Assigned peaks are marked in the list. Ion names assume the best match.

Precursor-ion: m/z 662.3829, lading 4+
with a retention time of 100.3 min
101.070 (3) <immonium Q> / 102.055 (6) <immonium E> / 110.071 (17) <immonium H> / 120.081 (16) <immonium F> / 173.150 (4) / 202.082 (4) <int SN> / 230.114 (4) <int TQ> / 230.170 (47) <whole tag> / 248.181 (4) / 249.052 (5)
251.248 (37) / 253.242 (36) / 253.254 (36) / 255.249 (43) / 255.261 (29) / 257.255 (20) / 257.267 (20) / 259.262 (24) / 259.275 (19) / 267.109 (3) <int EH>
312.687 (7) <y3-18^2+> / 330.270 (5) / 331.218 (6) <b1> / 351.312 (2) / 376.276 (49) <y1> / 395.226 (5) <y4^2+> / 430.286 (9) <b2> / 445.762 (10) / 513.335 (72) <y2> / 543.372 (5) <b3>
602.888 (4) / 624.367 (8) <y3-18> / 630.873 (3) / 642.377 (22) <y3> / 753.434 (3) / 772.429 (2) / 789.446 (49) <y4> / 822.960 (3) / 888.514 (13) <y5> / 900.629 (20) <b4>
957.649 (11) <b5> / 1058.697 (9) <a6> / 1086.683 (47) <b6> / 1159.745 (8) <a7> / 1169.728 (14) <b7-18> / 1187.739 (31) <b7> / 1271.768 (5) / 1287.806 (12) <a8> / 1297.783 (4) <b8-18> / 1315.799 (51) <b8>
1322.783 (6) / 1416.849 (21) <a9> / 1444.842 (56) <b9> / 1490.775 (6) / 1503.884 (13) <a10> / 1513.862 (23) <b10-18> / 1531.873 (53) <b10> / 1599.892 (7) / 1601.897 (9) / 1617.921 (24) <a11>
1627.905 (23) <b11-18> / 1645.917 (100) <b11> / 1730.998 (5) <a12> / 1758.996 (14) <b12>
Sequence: [TMT6plex]-TVIK[TMT6plex]GETQESNLVFEHK[TMT6plex]
How sure: 0.99
Also possible: none
Explained intensity: 72%; Backbone bonds with an ion: 16 of 16; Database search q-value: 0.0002; Taxon: Mytilus galloprovincialis; Order not fixed by the main ion series: none

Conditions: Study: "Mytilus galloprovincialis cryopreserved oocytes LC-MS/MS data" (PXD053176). Origin (species): Mytilus galloprovincialis. Experimental condition: material: oocytes; multiplexed conditions: seawater control, DMSO 1.5 M, ethylene glycol 1.5 M, each cryoprotectant with flash freezing or monitored slow freezing; fraction: 5. For digestion, trypsin was used. The instrument in this experiment was LTQ Orbitrap Elite.